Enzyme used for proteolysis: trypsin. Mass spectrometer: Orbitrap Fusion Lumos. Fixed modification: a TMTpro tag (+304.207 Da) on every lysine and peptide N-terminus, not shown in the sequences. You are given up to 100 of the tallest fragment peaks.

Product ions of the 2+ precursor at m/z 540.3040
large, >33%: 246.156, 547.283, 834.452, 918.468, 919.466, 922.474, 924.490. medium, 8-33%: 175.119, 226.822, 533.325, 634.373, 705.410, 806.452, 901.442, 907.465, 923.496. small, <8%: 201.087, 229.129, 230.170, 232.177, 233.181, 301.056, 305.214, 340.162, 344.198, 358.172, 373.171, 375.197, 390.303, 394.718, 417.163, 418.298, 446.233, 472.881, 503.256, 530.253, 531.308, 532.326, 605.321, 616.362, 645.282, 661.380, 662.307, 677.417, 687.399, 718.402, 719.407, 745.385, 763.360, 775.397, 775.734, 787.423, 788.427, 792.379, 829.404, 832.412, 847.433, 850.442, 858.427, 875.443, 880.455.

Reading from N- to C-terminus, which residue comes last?
Arginine, R.

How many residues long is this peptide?
It contains 7 residues.

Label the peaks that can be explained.
175.119 (y1); 246.156 (y2); 375.197 (y3); 446.233 (y4); 547.283 (y5); 662.307 (y6); 418.298 (b1); 533.325 (b2); 634.373 (b3); 705.410 (b4); 834.452 (b5); 229.129 (y2-17); 358.172 (y3-17); 530.253 (y5-17); 645.282 (y6-17); 616.362 (b3-18); 687.399 (b4-18); 390.303 (a1); 677.417 (a4); 806.452 (a5); 373.171 (int(TAEA)); 417.163 (int(DTAE)); 305.214 (whole tag)

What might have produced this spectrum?
LDTAEAR 0.99